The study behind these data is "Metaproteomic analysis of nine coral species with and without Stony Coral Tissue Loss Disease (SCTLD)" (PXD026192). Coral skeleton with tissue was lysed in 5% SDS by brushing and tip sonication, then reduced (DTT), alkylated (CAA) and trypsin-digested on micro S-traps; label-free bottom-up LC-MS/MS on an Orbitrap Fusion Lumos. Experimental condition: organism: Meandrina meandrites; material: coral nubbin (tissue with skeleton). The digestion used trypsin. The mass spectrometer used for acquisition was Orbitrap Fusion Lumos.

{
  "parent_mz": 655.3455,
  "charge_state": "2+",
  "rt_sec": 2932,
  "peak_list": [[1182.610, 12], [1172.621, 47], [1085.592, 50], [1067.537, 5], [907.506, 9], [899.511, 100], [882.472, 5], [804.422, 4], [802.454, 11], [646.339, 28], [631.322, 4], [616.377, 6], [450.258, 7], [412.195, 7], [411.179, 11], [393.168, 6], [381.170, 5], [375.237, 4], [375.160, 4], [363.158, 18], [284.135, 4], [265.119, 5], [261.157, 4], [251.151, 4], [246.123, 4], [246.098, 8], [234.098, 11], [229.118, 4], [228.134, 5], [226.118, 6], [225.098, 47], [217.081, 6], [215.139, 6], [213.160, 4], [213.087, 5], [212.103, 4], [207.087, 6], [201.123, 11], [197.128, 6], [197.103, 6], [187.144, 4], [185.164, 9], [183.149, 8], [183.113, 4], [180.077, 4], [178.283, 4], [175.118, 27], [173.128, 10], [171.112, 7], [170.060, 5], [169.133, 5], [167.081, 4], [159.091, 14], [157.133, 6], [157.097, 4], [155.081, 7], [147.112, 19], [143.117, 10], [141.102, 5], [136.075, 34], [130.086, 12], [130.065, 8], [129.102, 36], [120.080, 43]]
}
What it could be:
- HSWPWQISLR, firm
PTMs: none
Elemental formula: C62H88N18O14
Precursor mass error: +2.8 ppm
Intensity explained: 52%
Bonds covered: 7 of 9
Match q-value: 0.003
Neutral mass: 1308.676 Da
Order taken from the database: Q6-I7, S8-L9
Fragment annotation:
175.118 → y1
375.237 → y3
616.377 → y5
802.454 → y6
899.511 → y7
450.258 → y7^2+
1085.592 → y8
1172.621 → y9
225.098 → b2
411.179 → b3
882.472 → y7-NH3
207.087 → b2-H2O
393.168 → b3-H2O
197.103 → a2
646.339 → parent-H2O^2+
173.128 → int IS-CO
183.113 → int IS-H2O
201.123 → int IS
412.195 → int PWQ
159.091 → imm. W